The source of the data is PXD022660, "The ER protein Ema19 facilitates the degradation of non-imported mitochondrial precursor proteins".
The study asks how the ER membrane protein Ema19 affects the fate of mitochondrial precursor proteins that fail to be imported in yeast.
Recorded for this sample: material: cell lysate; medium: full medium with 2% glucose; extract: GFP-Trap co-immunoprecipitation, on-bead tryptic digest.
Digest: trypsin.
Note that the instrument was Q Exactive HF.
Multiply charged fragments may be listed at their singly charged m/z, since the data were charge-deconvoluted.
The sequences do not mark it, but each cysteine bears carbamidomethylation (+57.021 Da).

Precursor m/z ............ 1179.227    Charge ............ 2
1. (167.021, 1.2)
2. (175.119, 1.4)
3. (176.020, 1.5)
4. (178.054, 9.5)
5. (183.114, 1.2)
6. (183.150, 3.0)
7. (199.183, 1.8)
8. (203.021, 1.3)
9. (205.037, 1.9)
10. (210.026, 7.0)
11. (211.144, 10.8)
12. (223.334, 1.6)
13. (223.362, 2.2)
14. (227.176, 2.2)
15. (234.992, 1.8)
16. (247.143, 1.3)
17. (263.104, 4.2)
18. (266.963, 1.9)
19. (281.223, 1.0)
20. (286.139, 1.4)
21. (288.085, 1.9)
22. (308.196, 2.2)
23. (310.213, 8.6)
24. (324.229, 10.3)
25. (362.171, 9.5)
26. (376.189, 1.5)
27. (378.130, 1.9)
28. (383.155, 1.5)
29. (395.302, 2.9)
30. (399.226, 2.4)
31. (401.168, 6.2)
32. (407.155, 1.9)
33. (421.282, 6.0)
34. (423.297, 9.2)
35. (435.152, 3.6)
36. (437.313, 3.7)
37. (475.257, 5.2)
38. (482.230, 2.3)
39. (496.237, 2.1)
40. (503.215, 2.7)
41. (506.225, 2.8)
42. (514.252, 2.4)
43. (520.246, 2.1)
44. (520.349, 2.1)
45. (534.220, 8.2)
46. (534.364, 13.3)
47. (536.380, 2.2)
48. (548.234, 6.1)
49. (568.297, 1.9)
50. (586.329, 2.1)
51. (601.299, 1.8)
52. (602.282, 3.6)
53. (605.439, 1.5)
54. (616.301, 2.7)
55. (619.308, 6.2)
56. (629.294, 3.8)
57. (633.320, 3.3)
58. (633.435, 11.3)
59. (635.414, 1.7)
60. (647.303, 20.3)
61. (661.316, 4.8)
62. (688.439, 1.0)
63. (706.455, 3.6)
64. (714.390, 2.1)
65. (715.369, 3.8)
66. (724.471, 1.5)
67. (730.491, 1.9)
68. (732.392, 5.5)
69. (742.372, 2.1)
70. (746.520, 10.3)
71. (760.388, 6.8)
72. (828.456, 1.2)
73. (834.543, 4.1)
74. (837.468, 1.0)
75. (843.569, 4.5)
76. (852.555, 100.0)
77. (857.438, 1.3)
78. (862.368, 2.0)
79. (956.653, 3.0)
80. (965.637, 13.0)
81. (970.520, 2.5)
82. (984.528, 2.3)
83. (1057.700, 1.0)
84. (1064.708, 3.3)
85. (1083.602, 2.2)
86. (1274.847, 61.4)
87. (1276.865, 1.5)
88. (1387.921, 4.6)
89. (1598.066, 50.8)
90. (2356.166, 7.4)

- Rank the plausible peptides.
  ILGDDFVPLLPIVIPPLLITAK
Match confidence: almost certain, 99%

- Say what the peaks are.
  y(8) at 852.555; y(9) at 965.637; y(10) at 1064.708; y(12) at 1274.847; y(13) at 1387.921; y(15) at 1598.066; b(2) at 227.176; b(4) at 399.226; b(5) at 514.252; b(6) at 661.316; b(7) at 760.388; b(8) at 857.438; b(9) at 970.520; b(10) at 1083.602; y(8)-H2O at 834.543; b(5)-H2O at 496.237; b(7)-H2O at 742.372; a(2) at 199.183; a(6) at 633.320; a(7) at 732.392; internal PL-CO at 183.150; internal PL at 211.144; internal FV at 247.143; internal DF at 263.104; internal LGD at 286.139; internal GDD at 288.085; internal IPP at 308.196; internal VPL at 310.213; internal PLL at 324.229; internal DFV at 362.171; internal DDF at 378.130; internal LGDD at 401.168; internal PLLP at 421.282; internal VPLL at 423.297; internal GDDF at 435.152; internal LLPI at 437.313; internal PIVIP at 520.349; internal PLLPI at 534.364; internal PLLPIV at 633.435; internal PPLLIT at 635.414

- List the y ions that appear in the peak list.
  y8, y9, y10, y12, y13 and y15.

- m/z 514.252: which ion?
  Assignment for m/z 514.252: b(5), i.e. the first 5 residues (ILGDD), charge 1+.

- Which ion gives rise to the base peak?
  The peak at m/z 852.555 comes from y(8), that is, the last 8 residues (PPLLITAK), charge 1+.

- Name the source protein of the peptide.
  Importin subunit beta-3 (PSE1, P32337, Saccharomyces cerevisiae), residues 612 to 633.